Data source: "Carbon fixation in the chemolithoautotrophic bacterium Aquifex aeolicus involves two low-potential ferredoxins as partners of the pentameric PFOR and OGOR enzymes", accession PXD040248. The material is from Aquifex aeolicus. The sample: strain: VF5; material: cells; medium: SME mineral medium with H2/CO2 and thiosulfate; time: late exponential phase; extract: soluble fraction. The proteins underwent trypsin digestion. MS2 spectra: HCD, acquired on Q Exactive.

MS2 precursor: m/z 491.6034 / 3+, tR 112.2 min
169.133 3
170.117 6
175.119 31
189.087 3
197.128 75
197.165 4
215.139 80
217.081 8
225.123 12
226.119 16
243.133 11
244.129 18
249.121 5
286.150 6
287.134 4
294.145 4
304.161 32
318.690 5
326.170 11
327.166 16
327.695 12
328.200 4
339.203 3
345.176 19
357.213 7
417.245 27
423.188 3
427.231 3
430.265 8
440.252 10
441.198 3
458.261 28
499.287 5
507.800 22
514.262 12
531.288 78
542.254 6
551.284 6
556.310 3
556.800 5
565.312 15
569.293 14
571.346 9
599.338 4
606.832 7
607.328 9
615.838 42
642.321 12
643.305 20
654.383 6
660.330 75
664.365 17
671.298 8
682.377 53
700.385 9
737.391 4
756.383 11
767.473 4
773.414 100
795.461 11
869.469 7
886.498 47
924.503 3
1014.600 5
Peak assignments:
- 773.414: y6
- 215.139: a2
- 531.288: y4
- 660.330: y5
- 682.377: b6-H2O
- 886.498: y7
- 615.838: y10(2+)
- 304.161: y2
- 175.119: y1
- 458.261: internal-ITDK
- 417.245: y3
- 507.800: y8(2+)
- 643.305: y5-NH3
- 345.176: internal-TDK
- 244.129: internal-DK
- 327.166: internal-TDK-H2O
- 565.312: y9(2+)
- 569.293: b5-H2O
- 642.321: y5-H2O
- 225.123: b2-H2O
- 514.262: y4-NH3
- 795.461: b7-H2O
- 243.133: b2
- 326.170: b3-H2O
- 756.383: y6-NH3
- 607.328: y10-NH3(2+)
- 700.385: b6
- 217.081: internal-TD
- 869.469: y7-NH3
- 357.213: internal-DKI
- 606.832: y10-H2O(2+)
- 286.150: y2-H2O
- 499.287: y8-NH3(2+)
- 1014.600: y8
- 556.800: y9-NH3(2+)
- 287.134: y2-NH3
- 441.198: b4-H2O
- 189.087: internal-TD-CO
- 924.503: b8-H2O
- 556.310: y9-H2O(2+)
Sequence: EITDKILENLER 99%
Modified residues: none
Precursor mass error: +0.1 ppm
Intensity explained: 80%
From protein: 3-isopropylmalate dehydrogenase (leuB, O66607)
Taxon: Aquifex aeolicus
Measured neutral mass: 1471.788 Da
Order not shown by the fragments: E1-I2